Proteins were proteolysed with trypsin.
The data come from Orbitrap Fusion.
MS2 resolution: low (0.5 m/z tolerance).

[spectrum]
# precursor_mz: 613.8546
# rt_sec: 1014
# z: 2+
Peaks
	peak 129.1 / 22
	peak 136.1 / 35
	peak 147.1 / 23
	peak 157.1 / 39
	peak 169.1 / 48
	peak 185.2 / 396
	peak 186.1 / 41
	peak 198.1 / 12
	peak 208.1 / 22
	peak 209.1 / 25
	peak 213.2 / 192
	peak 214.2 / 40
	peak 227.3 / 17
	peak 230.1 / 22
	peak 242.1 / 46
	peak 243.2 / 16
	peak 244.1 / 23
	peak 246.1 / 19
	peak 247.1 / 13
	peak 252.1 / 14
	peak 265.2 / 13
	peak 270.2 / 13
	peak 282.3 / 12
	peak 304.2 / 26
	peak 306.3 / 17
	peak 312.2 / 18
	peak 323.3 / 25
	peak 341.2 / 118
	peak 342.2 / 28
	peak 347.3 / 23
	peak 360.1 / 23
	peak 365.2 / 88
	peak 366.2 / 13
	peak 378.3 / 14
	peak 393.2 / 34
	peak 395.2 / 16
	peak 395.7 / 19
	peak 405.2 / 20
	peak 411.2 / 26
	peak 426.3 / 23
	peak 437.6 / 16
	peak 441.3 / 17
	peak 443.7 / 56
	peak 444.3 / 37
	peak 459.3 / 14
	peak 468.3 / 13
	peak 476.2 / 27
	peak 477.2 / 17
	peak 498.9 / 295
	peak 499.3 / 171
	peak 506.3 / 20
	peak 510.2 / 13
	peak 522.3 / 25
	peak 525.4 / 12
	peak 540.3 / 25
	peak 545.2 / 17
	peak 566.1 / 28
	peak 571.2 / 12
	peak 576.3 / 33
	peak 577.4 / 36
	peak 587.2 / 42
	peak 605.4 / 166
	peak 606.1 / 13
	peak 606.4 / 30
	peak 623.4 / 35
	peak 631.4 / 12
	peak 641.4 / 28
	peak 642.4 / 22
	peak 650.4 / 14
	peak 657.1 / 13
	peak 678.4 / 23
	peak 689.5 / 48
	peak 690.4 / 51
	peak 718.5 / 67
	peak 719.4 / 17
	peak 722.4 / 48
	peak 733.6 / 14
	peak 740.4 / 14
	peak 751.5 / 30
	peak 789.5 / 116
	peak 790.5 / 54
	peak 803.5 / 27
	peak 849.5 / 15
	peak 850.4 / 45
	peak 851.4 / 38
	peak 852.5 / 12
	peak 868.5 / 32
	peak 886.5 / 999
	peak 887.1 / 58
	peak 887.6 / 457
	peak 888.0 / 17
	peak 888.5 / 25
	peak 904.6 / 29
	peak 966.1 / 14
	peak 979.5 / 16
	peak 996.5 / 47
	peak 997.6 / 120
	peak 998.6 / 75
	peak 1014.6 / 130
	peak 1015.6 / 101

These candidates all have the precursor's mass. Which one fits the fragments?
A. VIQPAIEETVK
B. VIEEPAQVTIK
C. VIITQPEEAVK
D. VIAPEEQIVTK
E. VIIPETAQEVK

The answer is A, VIQPAIEETVK. The b and y ions that match come to 15 for A, 6 for B, 4 for C, 6 for D and 5 for E.

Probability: 99%
Ions assigned: 147.1 (y1) | 185.2 (a2) | 213.2 (b2) | 323.3 (b3-H2O) | 341.2 (b3) | 347.3 (y3) | 443.7 (y8++) | 476.2 (y4) | 498.9 (y9-H2O++) | 718.5 (y6) | 719.4 (y6 13C) | 751.5 (b7) | 789.5 (y7) | 790.5 (y7 13C) | 868.5 (y8-H2O) | 886.5 (y8) | 996.5 (y9-H2O) | 997.6 (y9-NH3) | 998.6 (y9-NH3 13C) | 1014.6 (y9) | 1015.6 (y9 13C)